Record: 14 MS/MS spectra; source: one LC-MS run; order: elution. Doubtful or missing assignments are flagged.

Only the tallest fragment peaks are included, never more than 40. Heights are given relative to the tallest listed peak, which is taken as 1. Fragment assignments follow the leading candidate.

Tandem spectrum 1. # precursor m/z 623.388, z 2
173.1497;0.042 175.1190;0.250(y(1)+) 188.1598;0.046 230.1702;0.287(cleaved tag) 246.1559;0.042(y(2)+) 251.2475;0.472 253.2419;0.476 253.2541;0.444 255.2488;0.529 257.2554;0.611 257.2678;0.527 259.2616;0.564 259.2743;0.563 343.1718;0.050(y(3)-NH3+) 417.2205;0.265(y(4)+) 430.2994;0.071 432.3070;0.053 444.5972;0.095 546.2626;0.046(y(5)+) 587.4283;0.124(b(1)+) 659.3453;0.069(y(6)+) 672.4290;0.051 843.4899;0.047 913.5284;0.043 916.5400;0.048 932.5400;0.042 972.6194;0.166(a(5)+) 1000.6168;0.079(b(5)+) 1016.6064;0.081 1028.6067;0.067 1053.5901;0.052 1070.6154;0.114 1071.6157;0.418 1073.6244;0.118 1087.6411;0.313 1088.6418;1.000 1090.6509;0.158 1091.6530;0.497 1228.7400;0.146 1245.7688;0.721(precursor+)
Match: [+229.1629]-K[+229.1629]IEGNAR
Certainty: 90%
Lower-ranked matches: none
Monoisotopic mass: 1244.7607 Da

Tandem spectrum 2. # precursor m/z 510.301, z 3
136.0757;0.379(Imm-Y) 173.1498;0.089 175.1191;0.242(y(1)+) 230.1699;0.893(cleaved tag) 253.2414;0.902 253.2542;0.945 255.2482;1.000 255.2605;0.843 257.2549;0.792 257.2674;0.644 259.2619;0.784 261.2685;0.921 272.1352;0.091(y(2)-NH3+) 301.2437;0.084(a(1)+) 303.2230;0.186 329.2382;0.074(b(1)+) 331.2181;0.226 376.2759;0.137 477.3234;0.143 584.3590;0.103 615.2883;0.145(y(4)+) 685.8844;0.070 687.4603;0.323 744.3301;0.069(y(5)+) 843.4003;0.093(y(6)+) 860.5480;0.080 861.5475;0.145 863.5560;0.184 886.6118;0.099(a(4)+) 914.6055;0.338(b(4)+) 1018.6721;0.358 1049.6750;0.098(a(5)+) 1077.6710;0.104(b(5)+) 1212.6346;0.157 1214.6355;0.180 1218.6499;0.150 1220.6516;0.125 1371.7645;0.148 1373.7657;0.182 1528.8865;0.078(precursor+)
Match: [+229.1629]-VK[+229.1629]VEYYNR
Certainty: 90%
Lower-ranked matches: none
Monoisotopic mass: 1527.8815 Da

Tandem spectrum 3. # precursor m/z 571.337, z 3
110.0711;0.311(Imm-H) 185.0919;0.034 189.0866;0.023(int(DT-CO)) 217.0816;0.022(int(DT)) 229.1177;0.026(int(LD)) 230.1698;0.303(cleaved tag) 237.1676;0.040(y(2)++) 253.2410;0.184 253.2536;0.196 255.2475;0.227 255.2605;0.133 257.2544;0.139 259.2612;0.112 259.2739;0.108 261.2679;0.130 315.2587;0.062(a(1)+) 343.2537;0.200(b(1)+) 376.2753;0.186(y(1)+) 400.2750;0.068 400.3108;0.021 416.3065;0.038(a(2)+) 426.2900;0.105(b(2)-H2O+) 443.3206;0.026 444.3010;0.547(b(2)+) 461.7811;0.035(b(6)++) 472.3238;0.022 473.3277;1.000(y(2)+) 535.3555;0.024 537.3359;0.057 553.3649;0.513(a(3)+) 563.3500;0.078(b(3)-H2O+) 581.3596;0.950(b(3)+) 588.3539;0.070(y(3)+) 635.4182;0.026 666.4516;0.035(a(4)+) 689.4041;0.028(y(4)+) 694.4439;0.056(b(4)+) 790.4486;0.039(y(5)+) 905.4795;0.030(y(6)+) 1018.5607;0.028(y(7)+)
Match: [+229.1629]-LTHILDTTDPK[+229.1629]
Certainty: 99%
Lower-ranked matches: none
Monoisotopic mass: 1710.9922 Da

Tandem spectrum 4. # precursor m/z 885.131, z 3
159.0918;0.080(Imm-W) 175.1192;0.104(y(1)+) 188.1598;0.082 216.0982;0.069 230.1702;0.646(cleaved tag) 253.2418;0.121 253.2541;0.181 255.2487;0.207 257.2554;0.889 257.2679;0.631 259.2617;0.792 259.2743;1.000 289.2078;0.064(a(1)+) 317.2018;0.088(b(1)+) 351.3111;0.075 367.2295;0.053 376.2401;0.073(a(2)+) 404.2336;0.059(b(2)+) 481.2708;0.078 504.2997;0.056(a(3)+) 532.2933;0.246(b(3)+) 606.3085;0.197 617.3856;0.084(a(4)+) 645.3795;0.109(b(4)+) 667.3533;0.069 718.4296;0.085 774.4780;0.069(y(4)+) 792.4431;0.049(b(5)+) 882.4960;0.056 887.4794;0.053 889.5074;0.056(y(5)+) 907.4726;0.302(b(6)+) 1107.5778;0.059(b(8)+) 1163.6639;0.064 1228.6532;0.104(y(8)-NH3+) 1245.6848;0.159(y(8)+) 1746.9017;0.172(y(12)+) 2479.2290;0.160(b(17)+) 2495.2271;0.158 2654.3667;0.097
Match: [+229.1629]-SSQIFDLSWDAERDQNK[+229.1629]R
Certainty: 99%
Lower-ranked matches: none
Monoisotopic mass: 2652.3662 Da

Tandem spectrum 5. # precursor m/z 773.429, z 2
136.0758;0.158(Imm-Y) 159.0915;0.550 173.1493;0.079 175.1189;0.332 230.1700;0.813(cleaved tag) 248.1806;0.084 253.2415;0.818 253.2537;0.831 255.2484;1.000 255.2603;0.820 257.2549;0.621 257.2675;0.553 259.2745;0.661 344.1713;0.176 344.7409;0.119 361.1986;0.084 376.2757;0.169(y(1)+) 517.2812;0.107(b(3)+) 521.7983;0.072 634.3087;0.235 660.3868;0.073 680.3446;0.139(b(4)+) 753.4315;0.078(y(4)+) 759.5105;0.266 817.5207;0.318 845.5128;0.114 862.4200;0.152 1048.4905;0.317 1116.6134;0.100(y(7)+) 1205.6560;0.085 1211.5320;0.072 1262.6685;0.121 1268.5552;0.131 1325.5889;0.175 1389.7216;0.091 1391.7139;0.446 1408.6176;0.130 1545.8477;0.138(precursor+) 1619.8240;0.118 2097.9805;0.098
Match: [+229.1629]-AESYITFEK[+229.1629]
Certainty: 90%
Lower-ranked matches: none
Monoisotopic mass: 1544.8492 Da
Apparently also in the isolation window: [+229.1629]-K[+229.1629]EEM[+15.9949]GGYGEVESWWR, charge 3, m/z 773.05; its peaks: y(1)+ 175.1189, y(2)+ 361.1986, y(4)+ 634.3087, b(3)+ 845.5128, y(6)+ 862.4200, y(8)+ 1048.4905, y(11)+ 1325.5889

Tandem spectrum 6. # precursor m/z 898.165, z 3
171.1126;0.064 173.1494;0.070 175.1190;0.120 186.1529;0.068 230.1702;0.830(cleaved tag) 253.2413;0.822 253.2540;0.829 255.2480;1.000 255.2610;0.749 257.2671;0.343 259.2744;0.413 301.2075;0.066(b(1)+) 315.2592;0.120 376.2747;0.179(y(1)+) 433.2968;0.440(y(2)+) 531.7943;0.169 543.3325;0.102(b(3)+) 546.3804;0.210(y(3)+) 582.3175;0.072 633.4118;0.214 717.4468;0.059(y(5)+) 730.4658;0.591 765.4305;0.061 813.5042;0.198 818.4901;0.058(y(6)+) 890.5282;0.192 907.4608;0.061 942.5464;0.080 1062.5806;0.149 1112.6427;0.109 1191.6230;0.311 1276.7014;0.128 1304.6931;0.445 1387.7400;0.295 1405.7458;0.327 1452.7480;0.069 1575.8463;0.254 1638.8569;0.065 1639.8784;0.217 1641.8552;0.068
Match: [+229.1629]-ALEIGSDK[+229.1629]DGAMEVTGNLGK[+229.1629]
Certainty: 90%
Lower-ranked matches: none
Monoisotopic mass: 2691.4722 Da

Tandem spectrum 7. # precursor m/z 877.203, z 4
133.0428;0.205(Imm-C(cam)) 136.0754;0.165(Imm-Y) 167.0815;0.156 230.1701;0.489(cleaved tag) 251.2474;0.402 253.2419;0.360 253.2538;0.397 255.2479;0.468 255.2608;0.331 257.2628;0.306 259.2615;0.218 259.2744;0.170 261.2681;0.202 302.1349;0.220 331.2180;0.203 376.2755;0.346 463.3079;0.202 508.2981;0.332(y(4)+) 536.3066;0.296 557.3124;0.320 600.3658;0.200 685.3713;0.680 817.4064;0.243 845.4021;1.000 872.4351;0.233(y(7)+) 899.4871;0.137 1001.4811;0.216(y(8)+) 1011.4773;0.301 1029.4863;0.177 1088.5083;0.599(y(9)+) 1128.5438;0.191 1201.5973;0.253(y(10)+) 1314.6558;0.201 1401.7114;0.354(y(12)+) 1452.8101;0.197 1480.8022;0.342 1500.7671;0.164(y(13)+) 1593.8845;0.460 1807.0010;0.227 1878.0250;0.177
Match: [+229.1629]-M[+15.9949]SQIFVRTPEQC[+57.0215]PSVVSLLSESYNPHVR
Certainty: 90%
Lower-ranked matches: none
Monoisotopic mass: 3504.7696 Da

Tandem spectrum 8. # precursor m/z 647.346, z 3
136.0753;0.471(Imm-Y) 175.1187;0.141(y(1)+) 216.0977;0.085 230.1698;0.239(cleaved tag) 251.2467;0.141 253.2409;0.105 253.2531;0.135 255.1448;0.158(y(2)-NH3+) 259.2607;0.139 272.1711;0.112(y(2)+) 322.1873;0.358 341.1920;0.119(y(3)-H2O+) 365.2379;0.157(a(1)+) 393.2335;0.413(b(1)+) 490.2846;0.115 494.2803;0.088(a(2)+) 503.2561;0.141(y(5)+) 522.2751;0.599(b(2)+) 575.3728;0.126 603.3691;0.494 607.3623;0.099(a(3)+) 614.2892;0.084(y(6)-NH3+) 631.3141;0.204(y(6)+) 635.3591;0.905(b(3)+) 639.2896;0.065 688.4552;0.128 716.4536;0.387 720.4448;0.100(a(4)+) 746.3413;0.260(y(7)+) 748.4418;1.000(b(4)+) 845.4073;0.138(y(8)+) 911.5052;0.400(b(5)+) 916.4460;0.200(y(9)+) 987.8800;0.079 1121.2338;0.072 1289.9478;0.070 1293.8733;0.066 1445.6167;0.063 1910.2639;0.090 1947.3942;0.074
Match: [+229.1629]-YELLYIAVDQGSSPR
Certainty: 99%
Lower-ranked matches: none
Monoisotopic mass: 1939.0254 Da

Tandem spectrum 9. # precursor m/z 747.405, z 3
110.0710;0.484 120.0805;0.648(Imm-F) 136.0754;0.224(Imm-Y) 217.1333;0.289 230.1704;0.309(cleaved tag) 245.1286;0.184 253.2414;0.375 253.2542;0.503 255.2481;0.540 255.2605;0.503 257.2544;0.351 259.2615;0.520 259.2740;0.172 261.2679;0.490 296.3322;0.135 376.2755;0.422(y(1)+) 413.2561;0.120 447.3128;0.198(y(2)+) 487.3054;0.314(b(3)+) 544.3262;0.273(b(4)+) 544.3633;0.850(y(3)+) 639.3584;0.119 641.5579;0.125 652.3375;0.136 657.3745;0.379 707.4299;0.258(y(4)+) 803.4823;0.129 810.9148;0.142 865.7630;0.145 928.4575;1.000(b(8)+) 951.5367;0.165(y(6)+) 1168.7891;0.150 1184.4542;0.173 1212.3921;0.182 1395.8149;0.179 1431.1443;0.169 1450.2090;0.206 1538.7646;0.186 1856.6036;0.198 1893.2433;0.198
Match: [+229.1629]-GTVGPDGDFLTPFYPAK[+229.1629]
Certainty: 99%
Lower-ranked matches: none
Monoisotopic mass: 2239.1931 Da

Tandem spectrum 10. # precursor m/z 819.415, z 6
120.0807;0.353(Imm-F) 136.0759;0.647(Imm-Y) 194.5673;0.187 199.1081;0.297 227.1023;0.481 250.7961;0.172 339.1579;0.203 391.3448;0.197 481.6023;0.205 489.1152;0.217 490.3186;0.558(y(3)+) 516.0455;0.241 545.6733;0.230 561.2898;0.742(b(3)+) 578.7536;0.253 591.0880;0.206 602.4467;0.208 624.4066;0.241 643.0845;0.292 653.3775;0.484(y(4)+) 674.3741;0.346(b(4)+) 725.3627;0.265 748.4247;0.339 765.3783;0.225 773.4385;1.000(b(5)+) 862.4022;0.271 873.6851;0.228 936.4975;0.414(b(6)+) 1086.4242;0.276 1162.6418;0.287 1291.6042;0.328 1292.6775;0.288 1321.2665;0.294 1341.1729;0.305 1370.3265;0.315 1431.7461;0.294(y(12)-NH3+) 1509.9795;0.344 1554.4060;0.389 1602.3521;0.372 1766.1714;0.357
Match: [+229.1629]-EMALVYFPSPEIDIDRPAMYPFTPEVQPEASPSPLNYGGK[+229.1629]
Certainty: 60%
Lower-ranked matches: none

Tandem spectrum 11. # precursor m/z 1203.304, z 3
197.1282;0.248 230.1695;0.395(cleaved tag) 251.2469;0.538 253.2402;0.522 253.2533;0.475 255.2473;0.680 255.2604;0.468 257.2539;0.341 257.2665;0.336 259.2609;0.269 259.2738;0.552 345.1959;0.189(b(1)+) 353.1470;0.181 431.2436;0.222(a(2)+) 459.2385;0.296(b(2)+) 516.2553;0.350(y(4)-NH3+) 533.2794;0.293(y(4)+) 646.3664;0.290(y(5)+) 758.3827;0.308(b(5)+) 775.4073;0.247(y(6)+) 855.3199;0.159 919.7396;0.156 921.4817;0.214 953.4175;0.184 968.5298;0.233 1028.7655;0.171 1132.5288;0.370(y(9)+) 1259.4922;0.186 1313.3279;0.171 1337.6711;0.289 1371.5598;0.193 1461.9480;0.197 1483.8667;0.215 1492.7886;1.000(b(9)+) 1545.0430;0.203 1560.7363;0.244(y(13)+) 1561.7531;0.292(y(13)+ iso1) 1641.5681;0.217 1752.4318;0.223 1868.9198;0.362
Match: [+229.1629]-DNIGEVYK[+229.1629]DVFPVITVLDQNDEIPNFR
Certainty: 90%
Lower-ranked matches: none
Monoisotopic mass: 3606.8976 Da

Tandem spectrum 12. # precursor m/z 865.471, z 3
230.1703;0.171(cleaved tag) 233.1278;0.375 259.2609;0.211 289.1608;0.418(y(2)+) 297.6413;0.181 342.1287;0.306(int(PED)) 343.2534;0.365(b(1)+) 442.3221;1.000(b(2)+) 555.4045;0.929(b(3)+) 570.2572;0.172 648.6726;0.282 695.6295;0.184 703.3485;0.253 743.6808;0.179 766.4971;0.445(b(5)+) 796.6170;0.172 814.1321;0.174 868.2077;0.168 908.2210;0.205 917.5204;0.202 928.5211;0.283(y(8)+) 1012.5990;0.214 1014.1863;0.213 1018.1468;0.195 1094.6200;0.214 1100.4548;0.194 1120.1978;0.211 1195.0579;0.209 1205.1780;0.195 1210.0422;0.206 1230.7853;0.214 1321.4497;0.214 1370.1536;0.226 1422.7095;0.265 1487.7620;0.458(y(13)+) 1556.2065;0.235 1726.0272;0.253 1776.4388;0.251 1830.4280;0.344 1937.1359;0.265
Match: [+229.1629]-LVIPNPEDPYIADLLQVADNR
Certainty: 90%
Lower-ranked matches: none
Monoisotopic mass: 2593.3955 Da

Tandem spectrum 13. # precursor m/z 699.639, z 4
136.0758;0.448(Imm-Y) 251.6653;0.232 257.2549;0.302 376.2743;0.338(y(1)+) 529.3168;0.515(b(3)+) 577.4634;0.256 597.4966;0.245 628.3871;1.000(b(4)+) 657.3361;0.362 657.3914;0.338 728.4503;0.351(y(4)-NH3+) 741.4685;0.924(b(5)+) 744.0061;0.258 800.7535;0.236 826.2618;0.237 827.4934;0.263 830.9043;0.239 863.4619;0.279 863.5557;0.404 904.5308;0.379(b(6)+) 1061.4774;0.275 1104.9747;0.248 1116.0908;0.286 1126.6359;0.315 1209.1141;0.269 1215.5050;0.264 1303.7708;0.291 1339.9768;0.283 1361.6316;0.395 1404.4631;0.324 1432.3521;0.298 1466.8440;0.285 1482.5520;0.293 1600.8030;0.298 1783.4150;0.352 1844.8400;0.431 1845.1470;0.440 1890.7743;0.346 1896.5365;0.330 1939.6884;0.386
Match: [+229.1629]-GLEVIYMIDPIDEYAVQQLK[+229.1629]
Certainty: 90%
Lower-ranked matches: none
Monoisotopic mass: 2794.5232 Da

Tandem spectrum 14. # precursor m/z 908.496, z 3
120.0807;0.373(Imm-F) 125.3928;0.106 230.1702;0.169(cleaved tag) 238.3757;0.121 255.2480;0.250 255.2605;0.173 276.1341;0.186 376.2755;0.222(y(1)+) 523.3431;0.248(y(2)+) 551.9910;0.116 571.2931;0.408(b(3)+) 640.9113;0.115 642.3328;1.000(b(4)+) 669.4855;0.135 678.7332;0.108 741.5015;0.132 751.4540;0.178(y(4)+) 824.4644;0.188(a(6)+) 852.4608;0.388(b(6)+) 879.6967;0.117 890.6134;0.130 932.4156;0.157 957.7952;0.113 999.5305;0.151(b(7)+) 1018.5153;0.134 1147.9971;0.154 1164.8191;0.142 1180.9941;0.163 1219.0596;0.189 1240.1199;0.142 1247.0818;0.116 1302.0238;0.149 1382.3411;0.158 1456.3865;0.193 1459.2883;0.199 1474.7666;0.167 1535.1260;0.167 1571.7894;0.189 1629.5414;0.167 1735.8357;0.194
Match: [+229.1629]-DPEAPIFQVADYGLVQDLFK[+229.1629]
Certainty: 90%
Lower-ranked matches: none
Monoisotopic mass: 2722.4624 Da

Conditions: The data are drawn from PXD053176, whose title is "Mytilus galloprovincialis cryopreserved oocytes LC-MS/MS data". The sample originates from Mytilus galloprovincialis. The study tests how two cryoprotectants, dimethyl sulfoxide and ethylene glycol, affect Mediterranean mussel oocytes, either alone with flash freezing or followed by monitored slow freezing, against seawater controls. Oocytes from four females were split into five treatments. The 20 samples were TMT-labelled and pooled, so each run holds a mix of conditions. The sample: material: oocytes; multiplexed conditions: seawater control, DMSO 1.5 M, ethylene glycol 1.5 M, each cryoprotectant with flash freezing or monitored slow freezing; fraction: 5. The protein sample was treated with trypsin for digestion. The mass spectrometer was LTQ Orbitrap Elite.